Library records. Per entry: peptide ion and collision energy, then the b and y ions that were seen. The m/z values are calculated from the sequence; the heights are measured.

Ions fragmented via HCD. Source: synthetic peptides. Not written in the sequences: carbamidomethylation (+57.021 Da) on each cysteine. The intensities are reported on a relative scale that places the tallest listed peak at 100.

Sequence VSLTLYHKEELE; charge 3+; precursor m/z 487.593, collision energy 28
148.060 : 22 <y1> | 187.108 : 26 <b2> | 261.145 : 17 <y2> | 390.187 : 2 <y3> | 392.695 : 6 <y6²⁺> | 474.227 : 11 <y7²⁺> | 530.769 : 13 <y8²⁺> | 581.293 : 43 <y9²⁺> | 600.817 : 1 <b10²⁺> | 637.835 : 40 <y10²⁺>
647.325 : 15 <y5> | 681.351 : 100 <y11²⁺> | 784.384 : 26 <y6> | 947.447 : 25 <y7> | 1060.531 : 10 <y8> | 1161.579 : 9 <y9>

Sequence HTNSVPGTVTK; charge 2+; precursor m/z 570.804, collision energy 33
147.113 : 63 <y1> | 239.114 : 29 <b2> | 248.160 : 58 <y2> | 539.257 : 35 <b5> | 602.351 : 100 <y6> | 794.379 : 11 <b8> | 902.494 : 19 <y9> | 1003.542 : 21 <y10>

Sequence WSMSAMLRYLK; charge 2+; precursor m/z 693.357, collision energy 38
147.113 : 26 <y1> | 260.197 : 8 <y2> | 274.119 : 37 <b2> | 405.159 : 1 <b3> | 423.260 : 9 <y3> | 491.281 : 5 <y8²⁺> | 492.191 : 1 <b4> | 556.801 : 9 <y9²⁺> | 579.361 : 16 <y4> | 600.317 : 5 <y10²⁺>
692.445 : 21 <y5> | 823.486 : 41 <y6> | 894.523 : 46 <y7> | 963.454 : 9 <b8> | 981.555 : 100 <y8> | 1112.595 : 75 <y9> | 1126.517 : 4 <b9> | 1199.628 : 81 <y10> | 1239.601 : 5 <b10>

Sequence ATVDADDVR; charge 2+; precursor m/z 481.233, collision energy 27
173.092 : 33 <b2> | 175.119 : 3 <y1> | 272.160 : 1 <b3> | 274.187 : 34 <y2> | 288.143 : 1 <y5²⁺> | 345.656 : 1 <y6²⁺> | 387.187 : 5 <b4> | 389.214 : 6 <y3> | 395.190 : 11 <y7²⁺> | 445.714 : 3 <y8²⁺>
458.225 : 1 <b5> | 504.241 : 12 <y4> | 573.251 : 1 <b6> | 575.278 : 39 <y5> | 688.278 : 1 <b7> | 690.305 : 100 <y6> | 789.374 : 59 <y7> | 890.421 : 2 <y8>

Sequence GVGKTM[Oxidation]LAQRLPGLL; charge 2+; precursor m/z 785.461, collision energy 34
132.102 : 4 <y1> | 157.097 : 21 <b2> | 214.119 : 7 <b3> | 245.186 : 18 <y2> | 302.207 : 5 <y3> | 342.214 : 17 <b4> | 352.194 : 3 <b7²⁺> | 399.260 : 98 <y4> | 443.261 : 33 <b5> | 451.742 : 5 <b9²⁺>
512.344 : 11 <y5> | 529.792 : 19 <b10²⁺> | 564.334 : 2 <y10²⁺> | 586.334 : 13 <b11²⁺> | 590.297 : 8 <b6> | 634.861 : 5 <b12²⁺> | 663.372 : 16 <b13²⁺> | 668.445 : 41 <y6> | 678.905 : 12 <y12²⁺> | 703.381 : 8 <b7>
707.416 : 16 <y13²⁺> | 719.914 : 13 <b14²⁺> | 774.418 : 5 <b8> | 796.504 : 44 <y7> | 867.541 : 100 <y8> | 902.476 : 7 <b9> | 980.625 : 67 <y9> | 1058.578 : 14 <b10> | 1127.661 : 28 <y10> | 1171.662 : 18 <b11>
1228.708 : 46 <y11> | 1356.803 : 2 <y12> | 1413.825 : 5 <y13>

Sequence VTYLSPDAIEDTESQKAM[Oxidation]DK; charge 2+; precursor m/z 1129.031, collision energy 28
147.113 : 4 <y1> | 201.123 : 10 <b2> | 262.140 : 6 <y2> | 364.187 : 49 <b3> | 409.175 : 9 <y3> | 477.271 : 31 <b4> | 480.212 : 22 <y4> | 564.303 : 31 <b5> | 608.307 : 6 <y5> | 823.398 : 20 <y7>
847.383 : 100 <y15²⁺> | 890.899 : 56 <y16²⁺> | 947.441 : 20 <y17²⁺> | 952.440 : 6 <y8> | 998.464 : 81 <b18²⁺> | 1028.973 : 38 <y18²⁺> | 1053.488 : 33 <y9> | 1168.515 : 9 <y10> | 1297.558 : 36 <y11> | 1481.679 : 10 <y13>
1780.791 : 9 <y16>

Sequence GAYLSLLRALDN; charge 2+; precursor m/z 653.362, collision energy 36
129.066 : 3 <b2> | 133.061 : 14 <y1> | 248.088 : 15 <y2> | 292.129 : 49 <b3> | 405.213 : 3 <b4> | 432.209 : 1 <y4> | 473.279 : 1 <b9²⁺> | 492.245 : 4 <b5> | 587.335 : 5 <b11²⁺> | 588.310 : 24 <y5>
605.329 : 2 <b6> | 701.394 : 32 <y6> | 814.478 : 27 <y7> | 874.515 : 13 <b8> | 901.510 : 100 <y8> | 945.552 : 8 <b9> | 1014.594 : 32 <y9> | 1058.636 : 7 <b10> | 1173.663 : 9 <b11> | 1177.658 : 5 <y10>

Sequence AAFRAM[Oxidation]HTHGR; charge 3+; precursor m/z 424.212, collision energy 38
143.081 : 7 <b2> | 175.119 : 100 <y1> | 185.103 : 12 <y3²⁺> | 232.140 : 20 <y2> | 235.627 : 5 <y4²⁺> | 290.150 : 2 <b3> | 304.157 : 3 <y5²⁺> | 369.199 : 33 <y3> | 446.251 : 9 <b4> | 470.247 : 22 <y4>
517.288 : 6 <b5> | 607.306 : 4 <y5> | 664.324 : 5 <b6>

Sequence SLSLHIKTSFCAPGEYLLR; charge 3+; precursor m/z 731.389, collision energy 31
175.119 : 7 <y1> | 201.123 : 14 <b2> | 288.155 : 6 <b3> | 288.203 : 2 <y2> | 401.287 : 2 <y3> | 424.237 : 52 <y7²⁺> | 459.756 : 3 <y8²⁺> | 538.298 : 10 <b5> | 557.816 : 1 <b10²⁺> | 564.350 : 8 <y4>
637.832 : 5 <b11²⁺> | 651.382 : 11 <b6> | 673.350 : 7 <b12²⁺> | 693.393 : 6 <y5> | 750.414 : 22 <y6> | 771.393 : 6 <y13²⁺> | 779.477 : 2 <b7> | 814.909 : 1 <b15²⁺> | 827.935 : 4 <y14²⁺> | 847.467 : 100 <y7>
880.525 : 2 <b8> | 896.464 : 12 <y15²⁺> | 918.504 : 21 <y8> | 952.982 : 2 <b17²⁺> | 953.006 : 2 <y16²⁺> | 967.557 : 3 <b9> | 996.522 : 8 <y17²⁺> | 1078.535 : 12 <y9> | 1114.625 : 2 <b10> | 1225.603 : 2 <y10>
1274.656 : 2 <b11> | 1312.635 : 2 <y11> | 1345.693 : 8 <b12> | 1413.683 : 3 <y12> | 1541.778 : 2 <y13>

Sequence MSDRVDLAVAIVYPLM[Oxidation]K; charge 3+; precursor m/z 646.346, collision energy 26
147.113 : 7 <y1> | 294.148 : 9 <y2> | 383.712 : 7 <y6²⁺> | 407.232 : 2 <y3> | 409.197 : 3 <b7²⁺> | 444.716 : 22 <b8²⁺> | 494.250 : 47 <b9²⁺> | 504.285 : 75 <y4> | 529.769 : 57 <b10²⁺> | 586.311 : 24 <b11²⁺>
589.276 : 2 <b5> | 635.845 : 7 <b12²⁺> | 667.348 : 100 <y5> | 704.303 : 5 <b6> | 766.417 : 96 <y6> | 817.387 : 12 <b7> | 879.501 : 42 <y7> | 888.424 : 82 <b8> | 950.538 : 37 <y8> | 987.493 : 37 <b9>
1049.606 : 6 <y9> | 1058.530 : 78 <b10> | 1171.614 : 18 <b11> | 1270.682 : 2 <b12>

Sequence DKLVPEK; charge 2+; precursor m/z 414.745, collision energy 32
147.113 : 45 <y1> | 244.129 : 19 <b2> | 276.155 : 5 <y2> | 373.208 : 100 <y3> | 456.282 : 16 <b4> | 472.277 : 30 <y4> | 585.361 : 22 <y5>

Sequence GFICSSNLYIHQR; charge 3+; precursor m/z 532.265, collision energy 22
175.119 : 1 <y1> | 205.097 : 14 <b2> | 303.178 : 1 <y2> | 318.181 : 10 <b3> | 358.696 : 1 <y5²⁺> | 440.236 : 4 <y3> | 472.259 : 1 <y7²⁺> | 478.212 : 2 <b4> | 515.775 : 6 <y8²⁺> | 553.320 : 3 <y4>
559.291 : 30 <y9²⁺> | 565.244 : 1 <b5> | 639.306 : 100 <y10²⁺> | 695.848 : 58 <y11²⁺> | 716.384 : 4 <y5> | 829.468 : 1 <y6> | 879.403 : 1 <b8> | 943.511 : 1 <y7> | 1030.543 : 1 <y8> | 1117.575 : 1 <y9>

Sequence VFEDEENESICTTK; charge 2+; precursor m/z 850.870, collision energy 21
147.113 : 9 <y1> | 247.144 : 85 <b2> | 248.160 : 19 <y2> | 349.208 : 35 <y3> | 376.187 : 33 <b3> | 491.214 : 25 <b4> | 509.239 : 91 <y4> | 605.766 : 3 <y10²⁺> | 620.256 : 25 <b5> | 622.323 : 22 <y5>
709.355 : 64 <y6> | 727.801 : 75 <y12²⁺> | 749.299 : 23 <b6> | 801.335 : 62 <y13²⁺> | 838.398 : 36 <y7> | 863.342 : 15 <b7> | 952.440 : 62 <y8> | 992.384 : 27 <b8> | 1079.416 : 6 <b9> | 1081.483 : 67 <y9>
1192.500 : 17 <b10> | 1210.526 : 39 <y10> | 1325.553 : 87 <y11> | 1352.531 : 11 <b11> | 1453.579 : 5 <b12> | 1454.595 : 100 <y12> | 1554.626 : 4 <b13> | 1601.664 : 5 <y13>

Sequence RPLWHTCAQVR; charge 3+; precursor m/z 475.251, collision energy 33
175.119 : 55 <y1> | 254.161 : 5 <b2> | 274.187 : 5 <y2> | 317.160 : 4 <y5²⁺> | 345.695 : 35 <b5²⁺> | 367.245 : 20 <b3> | 367.684 : 7 <y6²⁺> | 396.219 : 26 <b6²⁺> | 402.246 : 14 <y3> | 436.214 : 31 <y7²⁺>
473.283 : 54 <y4> | 476.235 : 6 <b7²⁺> | 511.753 : 11 <b8²⁺> | 529.253 : 6 <y8²⁺> | 553.325 : 39 <b4> | 575.782 : 9 <b9²⁺> | 625.317 : 16 <b10²⁺> | 633.314 : 93 <y5> | 634.322 : 36 <y10²⁺> | 690.383 : 33 <b5>
734.361 : 100 <y6> | 871.420 : 15 <y7> | 1022.499 : 3 <b8> | 1057.500 : 3 <y8>